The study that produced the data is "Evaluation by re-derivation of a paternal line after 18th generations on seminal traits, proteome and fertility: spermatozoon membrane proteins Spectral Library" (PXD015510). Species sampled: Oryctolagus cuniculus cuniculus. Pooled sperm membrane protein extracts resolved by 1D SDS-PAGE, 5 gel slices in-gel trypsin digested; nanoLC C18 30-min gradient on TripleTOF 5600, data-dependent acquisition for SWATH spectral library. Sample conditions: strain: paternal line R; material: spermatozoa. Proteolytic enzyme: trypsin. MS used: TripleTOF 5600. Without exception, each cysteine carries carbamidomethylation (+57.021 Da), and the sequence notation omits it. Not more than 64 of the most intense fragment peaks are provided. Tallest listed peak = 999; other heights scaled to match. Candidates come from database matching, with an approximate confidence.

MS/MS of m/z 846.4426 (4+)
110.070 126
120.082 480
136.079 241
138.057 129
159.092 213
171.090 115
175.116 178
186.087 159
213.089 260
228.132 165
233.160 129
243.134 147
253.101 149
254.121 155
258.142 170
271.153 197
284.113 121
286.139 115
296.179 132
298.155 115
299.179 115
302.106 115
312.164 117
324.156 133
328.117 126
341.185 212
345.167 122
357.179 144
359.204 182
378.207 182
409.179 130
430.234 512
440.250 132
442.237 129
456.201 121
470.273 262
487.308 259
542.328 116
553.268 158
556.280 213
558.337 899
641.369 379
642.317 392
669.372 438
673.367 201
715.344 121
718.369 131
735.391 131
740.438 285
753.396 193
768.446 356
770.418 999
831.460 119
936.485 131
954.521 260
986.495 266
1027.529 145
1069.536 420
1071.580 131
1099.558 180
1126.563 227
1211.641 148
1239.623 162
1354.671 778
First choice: NRPTSIVWDGLDPDKLYTLVLTDPDAPSRK (prob. 0.99)
Formula: C151H240N40O48
Theoretical neutral mass: 3381.7569 Da
Mass error: -4.6 ppm
Share of listed intensity explained: 54%
From protein: Phosphatidylethanolamine-binding protein 1 (PEBP1, Q8MK67)
Location: 48-77
Species: Oryctolagus cuniculus
Peak assignments: 487.308 y4; 558.337 y5; 673.367 y6; 770.418 y7; 986.495 y9; 1099.558 y10; 271.153 b2; 136.079 b2^2; 556.280 b5; 669.372 b6; 768.446 b7; 954.521 b8; 1069.536 b9; 1126.563 b10; 1354.671 b12; 1027.529 b28^3; 470.273 y4-NH3; 753.396 y7-NH3; 254.121 b2-NH3; 213.089 DP internal; 286.139 PTS internal; 328.117 DPD internal; 341.185 PDK internal; 378.207 LYT internal; 159.092 imm W